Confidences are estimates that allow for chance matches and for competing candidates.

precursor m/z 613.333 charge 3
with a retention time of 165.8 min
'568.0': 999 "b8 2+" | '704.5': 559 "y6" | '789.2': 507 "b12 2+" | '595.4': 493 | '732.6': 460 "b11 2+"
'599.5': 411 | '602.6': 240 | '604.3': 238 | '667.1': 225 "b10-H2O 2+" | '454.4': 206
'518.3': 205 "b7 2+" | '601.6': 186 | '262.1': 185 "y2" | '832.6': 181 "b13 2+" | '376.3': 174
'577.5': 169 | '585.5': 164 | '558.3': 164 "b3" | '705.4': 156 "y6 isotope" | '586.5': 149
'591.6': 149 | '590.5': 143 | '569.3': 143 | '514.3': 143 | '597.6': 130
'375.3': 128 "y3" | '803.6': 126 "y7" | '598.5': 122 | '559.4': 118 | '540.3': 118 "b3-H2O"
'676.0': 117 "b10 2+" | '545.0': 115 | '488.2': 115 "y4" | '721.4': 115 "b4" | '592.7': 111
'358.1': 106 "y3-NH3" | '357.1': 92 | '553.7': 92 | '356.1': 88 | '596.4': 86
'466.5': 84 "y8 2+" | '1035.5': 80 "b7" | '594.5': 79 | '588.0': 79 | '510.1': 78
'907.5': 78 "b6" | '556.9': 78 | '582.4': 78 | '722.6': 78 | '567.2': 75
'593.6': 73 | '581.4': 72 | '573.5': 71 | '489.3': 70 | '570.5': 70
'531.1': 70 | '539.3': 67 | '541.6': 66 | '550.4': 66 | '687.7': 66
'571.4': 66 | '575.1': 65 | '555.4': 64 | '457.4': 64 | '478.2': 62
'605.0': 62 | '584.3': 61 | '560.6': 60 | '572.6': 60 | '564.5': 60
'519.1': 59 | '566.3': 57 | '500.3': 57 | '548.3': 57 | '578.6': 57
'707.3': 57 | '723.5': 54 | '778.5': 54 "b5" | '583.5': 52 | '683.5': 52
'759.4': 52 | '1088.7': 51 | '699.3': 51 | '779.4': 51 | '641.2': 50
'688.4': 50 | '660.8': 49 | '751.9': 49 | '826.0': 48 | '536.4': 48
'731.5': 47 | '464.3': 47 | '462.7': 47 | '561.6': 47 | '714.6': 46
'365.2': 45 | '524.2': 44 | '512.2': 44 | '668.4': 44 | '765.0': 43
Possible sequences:
- [TMT6plex]-SLQYGEQVSEILSR, 99%
Calculated mass: 1836.9784 Da; Bonds covered: 10 of 13; Protein: DnaJ heat shock protein family (Hsp40) member C13 (Dnajc13, D4AFX7); Location: 2174-2187; Organism: Mus musculus; Precursor neutral mass: 1836.977 Da

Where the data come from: Derived from Mus musculus. enzyme=trypsin. The mass spectrometer used was Orbitrap Fusion Lumos, with CID as the fragmentation method. The fragment scans are low resolution (about ±0.5 m/z).